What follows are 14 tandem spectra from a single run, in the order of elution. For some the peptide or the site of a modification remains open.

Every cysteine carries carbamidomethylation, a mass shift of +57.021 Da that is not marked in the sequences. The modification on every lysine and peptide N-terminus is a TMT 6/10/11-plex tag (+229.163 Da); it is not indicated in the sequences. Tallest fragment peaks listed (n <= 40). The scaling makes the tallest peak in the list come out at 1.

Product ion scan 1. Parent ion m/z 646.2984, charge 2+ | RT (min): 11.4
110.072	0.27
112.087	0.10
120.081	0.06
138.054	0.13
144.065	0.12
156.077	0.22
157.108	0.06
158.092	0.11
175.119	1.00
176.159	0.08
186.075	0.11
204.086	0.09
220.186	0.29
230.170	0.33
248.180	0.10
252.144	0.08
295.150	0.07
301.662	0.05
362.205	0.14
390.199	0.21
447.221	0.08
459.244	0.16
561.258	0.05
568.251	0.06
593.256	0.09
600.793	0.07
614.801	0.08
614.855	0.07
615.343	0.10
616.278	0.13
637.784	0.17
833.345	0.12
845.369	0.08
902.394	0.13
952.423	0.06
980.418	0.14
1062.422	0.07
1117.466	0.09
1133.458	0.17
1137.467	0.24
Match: CGPCEFHR
ID confidence: almost certain
Runners-up: -
Annotation: imm(H) 110.07, imm(R-NH3) 112.09, imm(F) 120.08, y1-H2O 157.11, y1-NH3 158.09, y1 175.12, intact tag 230.17, y2-NH3 295.15, a1 362.21, b1 390.20, b2 447.22, y3 459.24, precursor-NH3²⁺ 637.78, b5 833.35, y6 845.37, y7 902.39, a6 952.42, b6 980.42, b7 1117.47

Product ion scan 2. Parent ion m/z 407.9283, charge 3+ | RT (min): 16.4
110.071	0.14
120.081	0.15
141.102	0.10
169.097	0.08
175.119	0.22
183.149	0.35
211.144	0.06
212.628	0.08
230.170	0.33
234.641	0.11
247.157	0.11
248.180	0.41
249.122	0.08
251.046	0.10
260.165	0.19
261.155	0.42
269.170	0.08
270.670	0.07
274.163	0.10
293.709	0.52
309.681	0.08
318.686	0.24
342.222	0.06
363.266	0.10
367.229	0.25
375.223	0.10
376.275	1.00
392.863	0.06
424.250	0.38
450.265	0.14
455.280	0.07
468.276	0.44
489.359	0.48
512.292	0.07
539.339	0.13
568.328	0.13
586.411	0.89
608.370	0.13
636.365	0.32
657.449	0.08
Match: HTPAPIK
ID confidence: almost certain
Runners-up: -
Annotation: imm(H) 110.07, internal PA-CO 141.10, internal PA 169.10, internal PI-CO 183.15, internal PI 211.14, intact tag 230.17, b2²⁺ 234.64, b3-H2O²⁺ 274.16, y3²⁺ 293.71, b4-H2O²⁺ 309.68, b4²⁺ 318.69, b1 367.23, y1 376.28, b2-H2O 450.27, b2 468.28, y2 489.36, y3 586.41, a4 608.37, b4 636.37, y4 657.45

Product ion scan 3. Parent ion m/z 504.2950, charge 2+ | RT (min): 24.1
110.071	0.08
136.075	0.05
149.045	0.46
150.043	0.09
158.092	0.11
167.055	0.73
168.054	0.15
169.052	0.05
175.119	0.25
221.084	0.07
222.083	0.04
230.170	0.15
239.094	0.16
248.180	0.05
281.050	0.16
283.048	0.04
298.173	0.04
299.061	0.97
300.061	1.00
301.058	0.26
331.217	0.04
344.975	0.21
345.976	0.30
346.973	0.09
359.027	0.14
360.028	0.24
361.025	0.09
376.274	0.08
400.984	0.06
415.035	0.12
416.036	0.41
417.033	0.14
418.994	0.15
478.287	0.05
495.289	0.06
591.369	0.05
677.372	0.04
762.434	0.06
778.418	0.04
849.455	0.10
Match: TFLNGAR
ID confidence: highly likely
Runners-up: -
Annotation: y1-NH3 158.09, y1 175.12, intact tag 230.17, b1 331.22, b2 478.29, precursor-H2O²⁺ 495.29, b3 591.37, y6 677.37, b5 762.43

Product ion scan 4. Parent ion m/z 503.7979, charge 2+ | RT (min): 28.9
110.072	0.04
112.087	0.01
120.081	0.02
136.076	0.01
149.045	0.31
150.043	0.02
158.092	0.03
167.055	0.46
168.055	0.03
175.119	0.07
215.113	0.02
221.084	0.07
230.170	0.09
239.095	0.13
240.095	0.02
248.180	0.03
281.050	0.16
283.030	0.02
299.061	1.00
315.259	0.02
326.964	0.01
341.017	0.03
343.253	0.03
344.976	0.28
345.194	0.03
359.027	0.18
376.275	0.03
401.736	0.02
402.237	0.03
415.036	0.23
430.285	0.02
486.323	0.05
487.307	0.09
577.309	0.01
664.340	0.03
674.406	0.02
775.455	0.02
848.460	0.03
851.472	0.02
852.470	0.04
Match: ISPFTGR
ID confidence: highly likely
Runners-up: -
Annotation: imm(R-NH3) 112.09, imm(F) 120.08, y1-NH3 158.09, y1 175.12, y2-NH3 215.11, intact tag 230.17, a1 315.26, b1 343.25, b2 430.29, y5 577.31, y6 664.34, b4 674.41, b5 775.46

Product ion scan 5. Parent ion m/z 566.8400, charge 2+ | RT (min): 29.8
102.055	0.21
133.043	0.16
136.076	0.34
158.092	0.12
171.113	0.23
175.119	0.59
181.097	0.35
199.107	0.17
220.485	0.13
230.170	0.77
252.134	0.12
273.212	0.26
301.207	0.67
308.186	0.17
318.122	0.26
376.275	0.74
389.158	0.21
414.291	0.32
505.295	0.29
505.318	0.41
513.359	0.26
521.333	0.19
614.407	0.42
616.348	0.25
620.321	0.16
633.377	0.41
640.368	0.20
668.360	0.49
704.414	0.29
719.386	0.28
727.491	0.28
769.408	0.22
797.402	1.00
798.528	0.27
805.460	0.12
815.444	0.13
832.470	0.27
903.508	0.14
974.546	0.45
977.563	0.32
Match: AIVTIACR
ID confidence: almost certain
Runners-up: -
Annotation: imm(C(cam)) 133.04, y1-NH3 158.09, y1 175.12, intact tag 230.17, a1 273.21, b1 301.21, y2-NH3 318.12, y3-NH3 389.16, b2 414.29, b3 513.36, b4 614.41, y5 620.32, y6 719.39, b5 727.49, b6 798.53, y7-NH3 815.44, y7 832.47

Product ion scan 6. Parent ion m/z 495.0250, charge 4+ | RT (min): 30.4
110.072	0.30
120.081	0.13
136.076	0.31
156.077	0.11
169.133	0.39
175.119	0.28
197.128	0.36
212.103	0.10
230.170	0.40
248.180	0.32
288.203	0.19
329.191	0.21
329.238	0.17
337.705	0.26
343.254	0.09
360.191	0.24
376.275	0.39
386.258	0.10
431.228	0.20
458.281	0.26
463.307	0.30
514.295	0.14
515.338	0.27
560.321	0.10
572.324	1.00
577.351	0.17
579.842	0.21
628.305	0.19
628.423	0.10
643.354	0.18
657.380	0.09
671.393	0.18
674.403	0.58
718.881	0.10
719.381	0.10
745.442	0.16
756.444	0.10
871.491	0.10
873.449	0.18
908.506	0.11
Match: VENVSDPVYAPNSK
ID confidence: almost certain
Runners-up: -
Annotation: imm(Y) 136.08, internal PV-CO 169.13, internal PV 197.13, internal PN 212.10, intact tag 230.17, y4-NH3²⁺ 329.19, b1 329.24, y4²⁺ 337.71, internal PVY 360.19, y1 376.28, internal PVYA 431.23, b2 458.28, y2 463.31, y3-NH3 560.32, b3 572.32, y3 577.35, y4-NH3 657.38, b4 671.39, y4 674.40, y5 745.44, b6 873.45, y6 908.51

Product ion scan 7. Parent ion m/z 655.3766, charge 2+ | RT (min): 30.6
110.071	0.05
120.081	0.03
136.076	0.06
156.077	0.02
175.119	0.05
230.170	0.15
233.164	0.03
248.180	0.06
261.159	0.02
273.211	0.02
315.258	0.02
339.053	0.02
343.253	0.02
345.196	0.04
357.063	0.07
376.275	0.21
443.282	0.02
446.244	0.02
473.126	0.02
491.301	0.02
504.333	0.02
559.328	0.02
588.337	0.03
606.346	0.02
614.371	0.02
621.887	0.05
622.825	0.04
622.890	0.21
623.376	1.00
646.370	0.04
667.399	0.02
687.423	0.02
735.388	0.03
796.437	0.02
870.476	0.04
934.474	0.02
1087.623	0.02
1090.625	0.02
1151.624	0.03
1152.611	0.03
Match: DTLM[Oxidation]LDK
ID confidence: highly likely
Runners-up: -
Annotation: intact tag 230.17, b1 345.20, y1 376.28, b2 446.24, y2 491.30, b3 559.33, precursor-CH4SO²⁺ 623.38, precursor-H2O²⁺ 646.37, y4-CH4SO 687.42, b6-CH4SO 870.48, b6 934.47

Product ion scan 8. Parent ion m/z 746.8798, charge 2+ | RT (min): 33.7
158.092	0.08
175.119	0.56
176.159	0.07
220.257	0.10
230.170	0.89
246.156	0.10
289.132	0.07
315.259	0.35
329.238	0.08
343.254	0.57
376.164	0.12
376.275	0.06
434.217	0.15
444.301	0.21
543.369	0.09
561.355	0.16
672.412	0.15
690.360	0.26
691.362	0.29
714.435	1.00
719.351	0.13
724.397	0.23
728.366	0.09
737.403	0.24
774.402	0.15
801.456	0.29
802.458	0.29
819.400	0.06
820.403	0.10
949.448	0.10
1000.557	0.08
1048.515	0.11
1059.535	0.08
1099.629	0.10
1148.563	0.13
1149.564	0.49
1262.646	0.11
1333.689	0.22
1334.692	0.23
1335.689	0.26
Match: GQMIDIGDVCR
ID confidence: highly likely
Runners-up: -
Annotation: y1-NH3 158.09, y1 175.12, intact tag 230.17, y3 434.22, y6 719.35, b5 774.40, b8 1059.54
Likely also present: ITVEEPTVSMR (2+), giving b2 444.30, b3 543.37, b4 672.41, y6 690.36, b5 801.46, y7 819.40, y10 1148.56

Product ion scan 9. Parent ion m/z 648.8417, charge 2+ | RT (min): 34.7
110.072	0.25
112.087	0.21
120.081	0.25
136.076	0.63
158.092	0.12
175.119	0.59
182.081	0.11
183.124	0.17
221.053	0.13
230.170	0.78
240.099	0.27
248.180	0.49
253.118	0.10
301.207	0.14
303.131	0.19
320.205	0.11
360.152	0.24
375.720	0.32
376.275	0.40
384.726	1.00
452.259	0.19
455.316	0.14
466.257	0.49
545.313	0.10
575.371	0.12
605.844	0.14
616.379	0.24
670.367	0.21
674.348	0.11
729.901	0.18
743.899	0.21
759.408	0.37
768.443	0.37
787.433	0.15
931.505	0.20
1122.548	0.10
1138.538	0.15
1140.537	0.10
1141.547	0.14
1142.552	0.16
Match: ANCVIFMGR
ID confidence: highly likely
Runners-up: -
Annotation: imm(R-NH3) 112.09, imm(F) 120.08, y1-NH3 158.09, y1 175.12, intact tag 230.17, b1 301.21, b4 674.35, b5 787.43

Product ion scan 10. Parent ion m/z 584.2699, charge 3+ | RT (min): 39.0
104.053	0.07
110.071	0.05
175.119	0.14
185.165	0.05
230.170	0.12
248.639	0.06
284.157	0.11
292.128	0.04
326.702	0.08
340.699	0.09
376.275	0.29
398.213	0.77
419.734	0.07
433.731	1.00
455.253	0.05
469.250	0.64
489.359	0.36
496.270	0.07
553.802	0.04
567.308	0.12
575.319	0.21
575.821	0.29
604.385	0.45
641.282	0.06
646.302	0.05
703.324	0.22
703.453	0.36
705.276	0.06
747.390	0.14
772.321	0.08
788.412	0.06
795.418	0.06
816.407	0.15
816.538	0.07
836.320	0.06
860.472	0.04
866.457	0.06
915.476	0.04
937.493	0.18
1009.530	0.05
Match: DWDGIVMMDM[Oxidation]HR
ID confidence: about even
Runners-up: DWDGIVMM[Oxidation]DMHR (less likely)
The peaks do not settle the modification site.
Annotation (first sequence): imm(M) 104.05, imm(H) 110.07, y1 175.12, intact tag 230.17, y5-CH4SO 641.28, b3 646.30, b4 703.32, y5 705.28, y6-CH4SO 772.32, a5 788.41, b5 816.41, y6 836.32, b6 915.48
Likely also present: EHAIDAAIVDLK (3+), giving y1 376.28, y2 489.36, b2 496.27, b3 567.31, y3 604.39, y4 703.45, b5 795.42, y5 816.54, b6 866.46, b7 937.49

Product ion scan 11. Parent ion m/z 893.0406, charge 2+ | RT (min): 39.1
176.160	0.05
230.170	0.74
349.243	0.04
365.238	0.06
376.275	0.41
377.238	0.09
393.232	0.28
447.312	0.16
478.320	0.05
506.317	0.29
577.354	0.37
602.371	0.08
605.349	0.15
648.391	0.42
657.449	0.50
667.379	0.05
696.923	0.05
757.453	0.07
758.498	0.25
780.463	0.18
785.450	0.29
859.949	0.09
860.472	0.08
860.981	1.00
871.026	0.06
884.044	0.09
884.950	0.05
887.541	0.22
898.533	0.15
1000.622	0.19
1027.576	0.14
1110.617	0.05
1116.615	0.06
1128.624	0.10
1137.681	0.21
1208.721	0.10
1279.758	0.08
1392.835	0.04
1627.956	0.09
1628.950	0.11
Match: YLAAHLETPLAK
ID confidence: almost certain
Runners-up: -
Annotation: intact tag 230.17, a1 365.24, y1 376.28, b1 393.23, y2 447.31, a2 478.32, b2 506.32, b3 577.35, b4 648.39, y4 657.45, y11²⁺ 696.92, a5 757.45, y5 758.50, b5 785.45, y6 887.54, b6 898.53, y7 1000.62, b7 1027.58, b8-H2O 1110.62, b8 1128.62, y8 1137.68, y9 1208.72, y10 1279.76, y11 1392.84

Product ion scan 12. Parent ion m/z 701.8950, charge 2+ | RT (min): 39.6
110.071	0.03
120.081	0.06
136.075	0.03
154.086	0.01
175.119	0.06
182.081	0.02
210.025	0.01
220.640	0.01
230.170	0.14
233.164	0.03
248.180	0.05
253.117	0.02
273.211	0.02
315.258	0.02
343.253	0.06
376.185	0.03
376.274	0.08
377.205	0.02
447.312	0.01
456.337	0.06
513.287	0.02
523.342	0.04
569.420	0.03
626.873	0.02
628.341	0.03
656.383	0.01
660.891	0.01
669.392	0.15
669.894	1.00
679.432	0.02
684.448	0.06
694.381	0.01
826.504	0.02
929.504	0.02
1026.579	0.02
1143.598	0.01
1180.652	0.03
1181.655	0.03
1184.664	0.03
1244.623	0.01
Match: M[Oxidation]AEFGVFK
ID confidence: highly likely
Runners-up: -
Annotation: imm(F) 120.08, intact tag 230.17, y1 376.27, b1 377.21, b3-CH4SO 513.29, y2 523.34, precursor-CH4SO²⁺ 669.89, y4 679.43, y5 826.50, y7 1026.58

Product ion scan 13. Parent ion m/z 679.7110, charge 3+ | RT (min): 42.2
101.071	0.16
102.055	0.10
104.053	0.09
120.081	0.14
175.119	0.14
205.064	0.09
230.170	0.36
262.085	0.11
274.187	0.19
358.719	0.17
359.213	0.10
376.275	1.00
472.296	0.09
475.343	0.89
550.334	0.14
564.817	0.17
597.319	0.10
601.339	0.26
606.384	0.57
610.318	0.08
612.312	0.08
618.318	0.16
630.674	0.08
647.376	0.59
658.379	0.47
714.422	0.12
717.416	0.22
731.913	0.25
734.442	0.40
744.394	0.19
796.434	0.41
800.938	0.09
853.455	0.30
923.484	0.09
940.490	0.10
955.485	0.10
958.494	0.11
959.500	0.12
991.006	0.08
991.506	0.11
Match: AEKPEDLMDLYVR
ID confidence: highly likely
Runners-up: -
Annotation: imm(E) 102.06, imm(M) 104.05, y1 175.12, intact tag 230.17, y2 274.19, y4 550.33, b6²⁺ 564.82, b9²⁺ 744.39, b10²⁺ 800.94, b12-NH3²⁺ 923.48
Likely also present: EIELEDKFENM[Oxidation]GAQMVK (4+), giving y1 376.28, b2 472.30, y2 475.34, b3 601.34, y3 606.38, b4 714.42, y4 734.44, b6 958.49

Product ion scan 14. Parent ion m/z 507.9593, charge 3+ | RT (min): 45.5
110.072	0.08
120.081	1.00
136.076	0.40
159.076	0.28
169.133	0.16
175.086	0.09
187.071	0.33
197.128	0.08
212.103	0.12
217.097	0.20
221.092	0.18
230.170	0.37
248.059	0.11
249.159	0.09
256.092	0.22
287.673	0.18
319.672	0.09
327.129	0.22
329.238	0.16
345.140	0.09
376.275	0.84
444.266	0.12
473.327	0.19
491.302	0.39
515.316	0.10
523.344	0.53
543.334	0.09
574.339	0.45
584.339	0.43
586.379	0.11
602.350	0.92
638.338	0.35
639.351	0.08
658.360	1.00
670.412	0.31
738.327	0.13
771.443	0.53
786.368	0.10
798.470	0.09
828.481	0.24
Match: DVVDLIM[Oxidation]DK
ID confidence: almost certain
Runners-up: -
Annotation: intact tag 230.17, y3-CH4SO²⁺ 287.67, y3²⁺ 319.67, y1 376.28, b2 444.27, y2 491.30, b3 543.33, y3-CH4SO 574.34, y3 638.34, b4 658.36, b5 771.44

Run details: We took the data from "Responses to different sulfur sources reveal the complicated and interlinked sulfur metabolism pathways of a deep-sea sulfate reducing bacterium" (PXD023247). The biological source of the sample is Oceanidesulfovibrio marinus. The sample: run type: fraction series; strain: CS1; material: cells. Protein cleavage by trypsin. Spectra were recorded on Q Exactive Plus using HCD fragmentation.